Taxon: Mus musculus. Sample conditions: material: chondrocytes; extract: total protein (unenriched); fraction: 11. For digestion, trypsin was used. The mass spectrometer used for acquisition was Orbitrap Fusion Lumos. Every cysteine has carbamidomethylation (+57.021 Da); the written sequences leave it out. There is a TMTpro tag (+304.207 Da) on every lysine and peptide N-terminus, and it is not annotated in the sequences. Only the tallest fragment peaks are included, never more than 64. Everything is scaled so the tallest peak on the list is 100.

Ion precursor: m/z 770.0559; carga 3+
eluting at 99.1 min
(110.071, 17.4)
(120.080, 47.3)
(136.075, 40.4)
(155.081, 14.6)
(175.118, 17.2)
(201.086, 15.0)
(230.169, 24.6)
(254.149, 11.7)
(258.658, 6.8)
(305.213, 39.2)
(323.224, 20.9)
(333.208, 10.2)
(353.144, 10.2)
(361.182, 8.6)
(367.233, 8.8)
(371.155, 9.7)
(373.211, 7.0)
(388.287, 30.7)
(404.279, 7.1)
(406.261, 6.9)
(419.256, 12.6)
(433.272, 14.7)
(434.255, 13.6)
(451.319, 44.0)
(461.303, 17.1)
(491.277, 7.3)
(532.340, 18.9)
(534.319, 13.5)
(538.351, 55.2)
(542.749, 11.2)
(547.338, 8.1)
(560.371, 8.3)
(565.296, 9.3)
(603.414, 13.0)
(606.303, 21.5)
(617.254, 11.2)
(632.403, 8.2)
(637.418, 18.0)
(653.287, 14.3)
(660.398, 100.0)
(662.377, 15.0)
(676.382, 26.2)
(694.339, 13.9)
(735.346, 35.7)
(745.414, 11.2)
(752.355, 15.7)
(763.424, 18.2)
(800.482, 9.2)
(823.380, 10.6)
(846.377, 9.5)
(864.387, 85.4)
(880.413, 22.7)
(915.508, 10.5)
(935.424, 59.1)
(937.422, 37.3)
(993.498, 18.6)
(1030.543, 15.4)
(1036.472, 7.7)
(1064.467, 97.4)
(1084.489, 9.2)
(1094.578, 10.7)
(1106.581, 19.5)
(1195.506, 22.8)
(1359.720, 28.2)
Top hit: GEDEEAEMVVDYVSK 99%
Formula: C87[13C]14H160N18[15N]4O36S; Theoretical neutral mass: 2307.1437 Da; Share of listed intensity explained: 41%; Cleavages seen: 12 of 14; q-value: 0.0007
Annotation: imm Y = 136.08, cleaved tag = 305.21, y1 = 451.32, b2 = 491.28, y2 = 538.35, b3 = 606.30, y3 = 637.42, b4 = 735.35, y4 = 800.48, b5-H2O = 846.38, b5 = 864.39, y5 = 915.51, b6 = 935.42, a7 = 1036.47, b7 = 1064.47, b8 = 1195.51